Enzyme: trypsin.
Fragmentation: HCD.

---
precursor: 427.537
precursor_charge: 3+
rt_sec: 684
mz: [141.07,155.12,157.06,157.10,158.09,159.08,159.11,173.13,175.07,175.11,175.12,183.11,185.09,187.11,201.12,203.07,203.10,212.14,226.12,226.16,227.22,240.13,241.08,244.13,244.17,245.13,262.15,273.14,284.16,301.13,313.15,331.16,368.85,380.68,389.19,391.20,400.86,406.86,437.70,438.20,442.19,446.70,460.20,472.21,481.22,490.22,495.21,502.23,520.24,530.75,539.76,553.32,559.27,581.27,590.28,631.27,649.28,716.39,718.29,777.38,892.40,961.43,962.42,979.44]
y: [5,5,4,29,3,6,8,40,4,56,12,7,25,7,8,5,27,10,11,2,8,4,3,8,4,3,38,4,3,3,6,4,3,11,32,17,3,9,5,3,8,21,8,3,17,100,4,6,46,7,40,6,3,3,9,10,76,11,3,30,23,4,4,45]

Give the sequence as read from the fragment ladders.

The 3+ precursor at m/z 427.537 corresponds to a neutral mass of 1279.589 Da.

y-ion ladder, read starting at the C-terminus, from H2O plus a proton (19.018):
y1 175.12: +156.10 = R
y2 262.15: +87.03 = S
y3 391.20: +129.05 = E
y4 520.24: +129.04 = E
y5 649.28: +129.04 = E
y6 777.38: +128.10 = K
y7 892.40: +115.02 = D
y8 979.44: +87.04 = S
Delta (MH+ - last y): 301.16 = a gap that this step does not resolve

Putting the steps together: (301.16 Da)SDKEEESR. This is not a full sequence.

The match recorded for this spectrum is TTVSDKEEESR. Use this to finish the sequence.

TTV accounts for the 301.16 gap (calc. 301.164).
Its calculated mass is 1279.589 Da, and the precursor gives 1279.589.

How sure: almost certain, 99%
Explained peaks: y1+ (175.12), y2+ (262.15), y3+ (391.20), y4+ (520.24), y5+ (649.28), y6+ (777.38), y6++ (389.19), y7+ (892.40), y7++ (446.70), y8+ (979.44), y8++ (490.22), y9++ (539.76), y10++ (590.28), b2+ (203.10), y1-NH3+ (158.09), y2-NH3+ (245.13), y4-H2O+ (502.23), y5-H2O+ (631.27), y6-NH3++ (380.68), y7-H2O++ (437.70), y7-NH3++ (438.20), y8-H2O+ (961.43), y8-H2O++ (481.22), y9-H2O++ (530.75), y10-H2O++ (581.27), b2-H2O+ (185.09), b3-H2O+ (284.16), a2+ (175.11), VS-CO internal (159.11), TV-CO internal (173.13), SD-CO internal (175.07), TV-H2O internal (183.11), VS internal (187.11), TV internal (201.12), SD internal (203.07), DK internal (244.13), SDK-H2O internal (313.15), SDK internal (331.16), SDKE internal (460.20)